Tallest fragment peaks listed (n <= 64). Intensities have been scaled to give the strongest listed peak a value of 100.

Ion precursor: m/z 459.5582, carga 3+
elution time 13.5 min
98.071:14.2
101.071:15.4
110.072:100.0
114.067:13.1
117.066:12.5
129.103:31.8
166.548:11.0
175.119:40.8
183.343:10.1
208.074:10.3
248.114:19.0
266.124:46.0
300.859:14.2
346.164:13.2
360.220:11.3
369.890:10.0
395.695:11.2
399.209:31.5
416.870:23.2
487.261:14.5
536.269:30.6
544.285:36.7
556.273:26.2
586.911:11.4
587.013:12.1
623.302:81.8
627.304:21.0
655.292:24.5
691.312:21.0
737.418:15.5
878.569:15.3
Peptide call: GAHFGNAVSHSHR
Confidence in the match: 99%
Elemental formula: C58H85N23O17
Theoretical neutral mass: 1375.6494 Da
Error: +2.5 ppm
Bonds covered: 7 of 12
From protein: Large ribosomal subunit protein bL28 (rpmB, B0M9Z3)
Residues: 10-22
Measured neutral mass: 1375.653 Da
Ion assignments: 101.071 a2+ | 110.072 immonium H | 175.119 y1+ | 248.114 b3-H2O+ | 266.124 b3+ | 399.209 y3+ | 416.870 y11+++ | 536.269 y4+ | 556.273 y10++ | 623.302 y5+ | 655.292 b7+

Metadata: Species listed for the study: Anaerostipes caccae and Pseudoramibacter alactolyticus. The sample: material: cells; time: mid-exponential phase. Cleaved with trypsin. Fragmentation was carried out by HCD, with Q Exactive as the instrument.